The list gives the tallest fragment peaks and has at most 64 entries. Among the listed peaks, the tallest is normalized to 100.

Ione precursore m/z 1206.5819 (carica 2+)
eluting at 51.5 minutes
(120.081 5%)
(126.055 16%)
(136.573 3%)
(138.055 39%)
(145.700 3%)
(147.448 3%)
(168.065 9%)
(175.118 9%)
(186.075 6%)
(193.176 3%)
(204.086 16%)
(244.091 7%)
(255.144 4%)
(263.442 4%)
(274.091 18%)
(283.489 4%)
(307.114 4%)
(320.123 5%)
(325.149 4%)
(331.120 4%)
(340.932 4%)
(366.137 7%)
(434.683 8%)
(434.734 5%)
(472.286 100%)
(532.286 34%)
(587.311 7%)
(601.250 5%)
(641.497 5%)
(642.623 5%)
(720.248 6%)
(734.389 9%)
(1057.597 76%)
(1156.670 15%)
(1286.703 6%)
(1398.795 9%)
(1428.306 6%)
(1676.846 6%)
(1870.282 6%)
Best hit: YSENNENYIEVPLIFDPVTR, 90%
Calculated mass: 2411.1645 Da
Protein match: Interleukin-1 receptor type 2 (IL1R2, P27930)
Precursor neutral mass: 2411.149 Da
Ion assignments:
y4: 472.286
y9: 1057.597
y10: 1156.670
y1: 175.118
y6: 734.389
y12: 1398.795
internal EN: 244.091
y5: 587.311
b6-NH3: 720.248
immonium F: 120.081

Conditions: This one is from Homo sapiens. MS/MS fragmentation: HCD.